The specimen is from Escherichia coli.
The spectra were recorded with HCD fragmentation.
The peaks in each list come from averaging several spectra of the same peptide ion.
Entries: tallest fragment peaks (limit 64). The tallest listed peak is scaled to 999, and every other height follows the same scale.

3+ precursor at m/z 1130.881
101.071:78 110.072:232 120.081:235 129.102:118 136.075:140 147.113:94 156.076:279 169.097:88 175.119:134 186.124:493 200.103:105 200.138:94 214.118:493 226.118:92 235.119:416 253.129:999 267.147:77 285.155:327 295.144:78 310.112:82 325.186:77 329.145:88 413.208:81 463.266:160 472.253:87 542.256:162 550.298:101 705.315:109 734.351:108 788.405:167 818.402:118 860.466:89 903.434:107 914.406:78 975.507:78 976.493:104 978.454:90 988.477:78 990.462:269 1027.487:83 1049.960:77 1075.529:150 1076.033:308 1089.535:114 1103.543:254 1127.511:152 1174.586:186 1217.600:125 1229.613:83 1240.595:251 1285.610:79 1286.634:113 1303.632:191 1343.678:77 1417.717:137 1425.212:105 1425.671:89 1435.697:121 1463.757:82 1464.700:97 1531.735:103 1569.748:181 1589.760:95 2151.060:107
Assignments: imm. H 110.072; imm. F 120.081; imm. Y 136.075; y1+ 156.076; a2+ 186.124; b2+ 214.118; internal PGA 226.118; y2-H2O+ 235.119; y2+ 253.129; b3-H2O+ 267.147; b3+ 285.155; internal FF 295.144; internal N[Deamidated]GH 310.112; internal PGAV 325.186; y4+ 463.266; internal PGAVF 472.253; y5+ 550.298; y7+ 788.405; y8+ 903.434; y9+ 990.462; y20++ 1075.529; y20++ isotope 1076.033; y10+ 1103.543; y11+ 1174.586; y12-H2O+ 1285.610; y24++ 1286.634; y12+ 1303.632; b27++ 1464.700; y14+ 1531.735; b29++ 1569.748
Best hit: NVAQ[Deamidated]EYLN[Deamidated]GHIPGAVFFDIEALSDHTSPLPH
Match confidence: 70%
Next best: N[Deamidated]VAQEYLN[Deamidated]GHIPGAVFFDIEALSDHTSPLPH - 25%
Too few site-determining ions to place the modification firmly.
Taxon: Escherichia coli